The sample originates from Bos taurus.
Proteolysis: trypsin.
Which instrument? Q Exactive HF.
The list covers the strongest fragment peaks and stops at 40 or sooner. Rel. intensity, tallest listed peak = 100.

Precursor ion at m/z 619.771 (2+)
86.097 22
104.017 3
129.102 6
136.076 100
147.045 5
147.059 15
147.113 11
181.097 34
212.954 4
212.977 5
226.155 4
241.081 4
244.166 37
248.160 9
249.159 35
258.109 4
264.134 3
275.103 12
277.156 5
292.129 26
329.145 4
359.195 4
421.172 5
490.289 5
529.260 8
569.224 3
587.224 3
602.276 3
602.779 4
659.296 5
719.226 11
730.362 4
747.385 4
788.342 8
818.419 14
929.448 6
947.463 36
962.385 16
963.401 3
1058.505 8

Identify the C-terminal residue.
Lysine, written K.

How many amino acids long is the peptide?
Residue count: 10.

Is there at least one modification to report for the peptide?
Yes. Modification(s): propionamide on C3.

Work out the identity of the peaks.
86.097: immonium L/I; 129.102: y1-H2O; 136.076: immonium Y; 147.113: y1; 226.155: y2-H2O; 244.166: y2; 249.159: a2; 277.156: b2; 359.195: y3; 659.296: y6; 788.342: y7; 962.385: y8

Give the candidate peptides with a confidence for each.
LYC(+71.04)ENADDPK (confidence 99%)
Apparently also in the isolation window: YQEAQEEITK (2+), giving 248.160: y2; 292.129: b2; 421.172: b3; 490.289: y4; 747.385: y6; 947.463: y8